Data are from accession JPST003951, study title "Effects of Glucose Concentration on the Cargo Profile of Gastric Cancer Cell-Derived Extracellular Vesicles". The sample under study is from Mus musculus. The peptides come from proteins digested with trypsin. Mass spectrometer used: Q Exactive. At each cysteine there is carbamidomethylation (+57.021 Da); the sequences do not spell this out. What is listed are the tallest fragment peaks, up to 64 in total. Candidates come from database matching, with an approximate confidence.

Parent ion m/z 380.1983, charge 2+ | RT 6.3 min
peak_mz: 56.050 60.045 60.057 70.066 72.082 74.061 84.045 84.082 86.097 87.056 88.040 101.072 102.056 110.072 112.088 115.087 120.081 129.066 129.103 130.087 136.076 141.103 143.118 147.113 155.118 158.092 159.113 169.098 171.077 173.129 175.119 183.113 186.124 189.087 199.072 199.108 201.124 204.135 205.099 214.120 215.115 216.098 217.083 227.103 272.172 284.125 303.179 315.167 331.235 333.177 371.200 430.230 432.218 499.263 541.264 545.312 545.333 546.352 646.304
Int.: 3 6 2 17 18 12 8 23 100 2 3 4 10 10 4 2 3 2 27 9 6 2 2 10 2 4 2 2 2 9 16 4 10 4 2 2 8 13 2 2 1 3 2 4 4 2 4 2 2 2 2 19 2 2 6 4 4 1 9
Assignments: 60.045 is Imm-S, 70.066 is Imm-P, 84.045 is Imm-E-H2O, 84.082 is Imm-K-NH3, 86.097 is Imm-L/I, 102.056 is Imm-E, 129.103 is y1-H2O, 130.087 is y1-NH3, 147.113 is y1, 173.129 is a2, 183.113 is b2-H2O, 186.124 is y2-H2O, 189.087 is internal SE-CO, 199.072 is internal SE-H2O, 199.108 is internal EP-CO, 201.124 is b2, 204.135 is y2, 217.083 is internal SE, 227.103 is internal EP, 284.125 is internal PEG, 315.167 is y3-H2O, 333.177 is y3, 430.230 is y4, 541.264 is y5-H2O, 646.304 is y6
Plausible peptides:
- LSEPEGK, probability 99%
Modifications: none | Precursor mass error: +1.3 ppm | Backbone bonds with an ion: 6 of 6 | From protein: ATP-binding cassette sub-family C member 4 (Abcc4, E9Q236) | Protein positions: 1091-1097 | Precursor neutral mass: 758.382 Da